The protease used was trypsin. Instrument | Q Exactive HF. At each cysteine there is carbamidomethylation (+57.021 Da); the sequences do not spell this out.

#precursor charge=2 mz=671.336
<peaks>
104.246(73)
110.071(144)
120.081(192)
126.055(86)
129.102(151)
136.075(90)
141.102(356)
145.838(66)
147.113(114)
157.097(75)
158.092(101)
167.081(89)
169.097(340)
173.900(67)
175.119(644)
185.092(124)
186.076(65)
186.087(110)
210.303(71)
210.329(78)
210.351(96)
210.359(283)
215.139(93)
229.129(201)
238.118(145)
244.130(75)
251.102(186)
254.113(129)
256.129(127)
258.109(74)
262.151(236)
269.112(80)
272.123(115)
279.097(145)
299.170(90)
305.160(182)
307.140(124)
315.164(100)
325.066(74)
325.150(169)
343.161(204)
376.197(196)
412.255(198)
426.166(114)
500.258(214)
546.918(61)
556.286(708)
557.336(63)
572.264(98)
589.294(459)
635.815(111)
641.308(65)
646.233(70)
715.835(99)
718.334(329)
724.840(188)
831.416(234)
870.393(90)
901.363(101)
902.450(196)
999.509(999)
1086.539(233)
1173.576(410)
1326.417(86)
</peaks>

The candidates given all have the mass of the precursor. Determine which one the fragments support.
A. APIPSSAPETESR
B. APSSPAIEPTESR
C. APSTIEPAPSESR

Chosen: B (APSSPAIEPTESR).

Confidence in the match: very strong
Ion assignments:
y1	175.119
y2	262.151
y5	589.294
y6	718.334
y7	831.416
y8	902.450
y9	999.509
y9²⁺	500.258
y10	1086.539
y11	1173.576
y12²⁺	635.815
b2	169.097
b3	256.129
b4	343.161
y1-NH3	158.092
y5-NH3	572.264
b3-H2O	238.118
b4-H2O	325.150
a2	141.102
a4	315.164
PS-CO internal	157.097
PS-H2O internal	167.081
PS internal	185.092
PSS-H2O internal	254.113
PSS internal	272.123